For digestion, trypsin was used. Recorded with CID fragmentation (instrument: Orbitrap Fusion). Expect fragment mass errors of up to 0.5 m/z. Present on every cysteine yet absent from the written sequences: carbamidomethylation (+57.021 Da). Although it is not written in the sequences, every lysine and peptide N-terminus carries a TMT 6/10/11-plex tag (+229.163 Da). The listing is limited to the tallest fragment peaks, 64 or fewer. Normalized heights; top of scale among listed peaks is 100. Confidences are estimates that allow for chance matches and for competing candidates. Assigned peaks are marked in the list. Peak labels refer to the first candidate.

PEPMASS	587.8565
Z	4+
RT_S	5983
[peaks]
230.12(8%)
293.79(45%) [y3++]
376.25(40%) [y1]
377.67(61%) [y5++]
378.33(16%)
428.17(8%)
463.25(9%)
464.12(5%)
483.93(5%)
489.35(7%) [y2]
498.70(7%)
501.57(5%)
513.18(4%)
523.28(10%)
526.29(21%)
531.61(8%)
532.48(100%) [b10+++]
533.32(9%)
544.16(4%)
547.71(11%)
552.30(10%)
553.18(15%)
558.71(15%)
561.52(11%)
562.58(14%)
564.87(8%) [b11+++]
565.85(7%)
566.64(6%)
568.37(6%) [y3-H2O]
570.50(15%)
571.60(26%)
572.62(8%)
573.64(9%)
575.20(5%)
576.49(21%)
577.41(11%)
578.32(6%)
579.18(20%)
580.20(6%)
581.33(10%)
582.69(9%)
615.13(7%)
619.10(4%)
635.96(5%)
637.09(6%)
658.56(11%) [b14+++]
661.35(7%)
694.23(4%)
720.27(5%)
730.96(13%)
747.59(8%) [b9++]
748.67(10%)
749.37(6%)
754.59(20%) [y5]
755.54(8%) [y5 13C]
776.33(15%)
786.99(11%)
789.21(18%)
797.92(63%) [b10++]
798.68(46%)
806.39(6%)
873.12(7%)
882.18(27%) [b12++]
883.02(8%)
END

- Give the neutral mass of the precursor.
  The neutral mass is 2347.397 Da, from (m/z − 1.00728) × 4.

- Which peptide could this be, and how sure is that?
  KRPTGSFNFTPAPLK - very strong, 99%

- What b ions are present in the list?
  b9, b10, b11, b12 and b14.

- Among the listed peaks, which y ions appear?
  y1, y2, y3 and y5.

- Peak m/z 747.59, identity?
  Peak m/z 747.59 -> b9++: the first 9 residues (KRPTGSFNF), charge 2+.

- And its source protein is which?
  CNK3/IPCEF1 fusion protein (CNK3/IPCEF1, G9CGD6), residues 291 to 305 (not unique: other genes encoding it, 1).